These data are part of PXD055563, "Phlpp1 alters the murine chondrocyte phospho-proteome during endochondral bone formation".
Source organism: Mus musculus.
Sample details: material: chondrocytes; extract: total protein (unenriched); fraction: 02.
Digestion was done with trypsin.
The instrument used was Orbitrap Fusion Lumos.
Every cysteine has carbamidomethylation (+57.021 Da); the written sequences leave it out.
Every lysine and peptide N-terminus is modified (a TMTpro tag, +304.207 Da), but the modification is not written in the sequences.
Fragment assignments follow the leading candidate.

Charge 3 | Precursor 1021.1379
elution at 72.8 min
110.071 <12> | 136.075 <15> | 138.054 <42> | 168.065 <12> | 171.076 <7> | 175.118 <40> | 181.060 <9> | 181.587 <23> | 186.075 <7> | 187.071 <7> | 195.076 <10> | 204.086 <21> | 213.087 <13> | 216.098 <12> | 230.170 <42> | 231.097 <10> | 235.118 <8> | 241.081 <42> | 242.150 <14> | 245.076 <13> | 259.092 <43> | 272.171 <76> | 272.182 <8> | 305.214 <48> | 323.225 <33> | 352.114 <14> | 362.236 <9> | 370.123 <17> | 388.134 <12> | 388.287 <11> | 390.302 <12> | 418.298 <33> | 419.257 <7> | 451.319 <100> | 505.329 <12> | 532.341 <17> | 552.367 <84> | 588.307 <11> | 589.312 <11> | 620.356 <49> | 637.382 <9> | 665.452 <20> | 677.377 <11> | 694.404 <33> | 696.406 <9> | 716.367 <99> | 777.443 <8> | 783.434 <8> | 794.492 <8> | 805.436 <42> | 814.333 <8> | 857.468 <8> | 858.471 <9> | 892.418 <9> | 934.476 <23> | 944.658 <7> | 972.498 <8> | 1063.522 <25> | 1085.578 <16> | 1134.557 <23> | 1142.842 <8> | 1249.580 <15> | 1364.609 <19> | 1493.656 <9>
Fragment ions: intact tag at 305.214, internal EEE-H2O at 370.123, internal EEE at 388.134, a1 at 390.302, b1 at 418.298, y1 at 451.319, b2 at 505.329, y2 at 552.367, b3 at 620.356, y3 at 665.452, b4 at 677.377, a5 at 777.443, y4 at 794.492, b5 at 805.436, b6 at 934.476, b7 at 1063.522, b8 at 1134.557, b9 at 1249.580, b10 at 1364.609, b11 at 1493.656
Peptide: ISDGQEEADDEEEEEEEEITK (confident)
Elemental formula: C113[13C]14H199N25[15N]4O57; Monoisotopic mass: 3060.3916 Da; Precursor error: +0.1 ppm; Cleavages seen: 15 of 20; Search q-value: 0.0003; Source protein: Protein canopy homolog 4 (Cnpy4, Q8BQ47); Species: Mus musculus; Residues whose order the peaks leave open: none